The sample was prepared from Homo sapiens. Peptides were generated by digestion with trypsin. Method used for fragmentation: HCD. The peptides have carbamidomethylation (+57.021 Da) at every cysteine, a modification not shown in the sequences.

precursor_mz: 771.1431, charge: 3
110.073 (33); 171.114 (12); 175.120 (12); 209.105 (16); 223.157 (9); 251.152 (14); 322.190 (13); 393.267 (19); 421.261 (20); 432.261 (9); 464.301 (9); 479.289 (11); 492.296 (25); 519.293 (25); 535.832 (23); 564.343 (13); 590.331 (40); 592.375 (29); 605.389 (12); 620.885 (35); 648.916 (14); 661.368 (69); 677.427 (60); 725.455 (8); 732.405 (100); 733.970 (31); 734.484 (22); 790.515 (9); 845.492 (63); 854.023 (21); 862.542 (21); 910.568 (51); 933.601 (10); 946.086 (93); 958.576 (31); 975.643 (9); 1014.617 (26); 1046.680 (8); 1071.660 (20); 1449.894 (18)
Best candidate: VALHALTRPPALLLLAAASSGLR (high)
Mods: none; Elemental formula: C105H183N31O27; Theoretical neutral mass: 2310.3900 Da; Precursor mass error: +7.6 ppm; Intensity explained: 85%; Cleavages seen: 16 of 22; Precursor neutral mass: 2310.407 Da; Order taken from the database: V1-A2, T7-R8, P9-A11, S20-L22
Assignments: [(110.073, "imm(H)"), (171.114, "b2"), (175.120, "y1"), (209.105, "HA internal"), (223.157, "LH-CO internal"), (251.152, "LH internal"), (322.190, "ALH internal"), (393.267, "a4"), (421.261, "b4"), (432.261, "y4"), (464.301, "a5"), (492.296, "b5"), (519.293, "y5"), (564.343, "b11++"), (590.331, "y6"), (620.885, "b12++"), (661.368, "y7"), (677.427, "b13++"), (725.455, "y15++"), (732.405, "y8"), (733.970, "b14++"), (790.515, "b15++"), (845.492, "y9"), (854.023, "y17++"), (910.568, "y18++"), (946.086, "y19++"), (958.576, "y10"), (1014.617, "y20++"), (1071.660, "y11"), (1449.894, "y15")]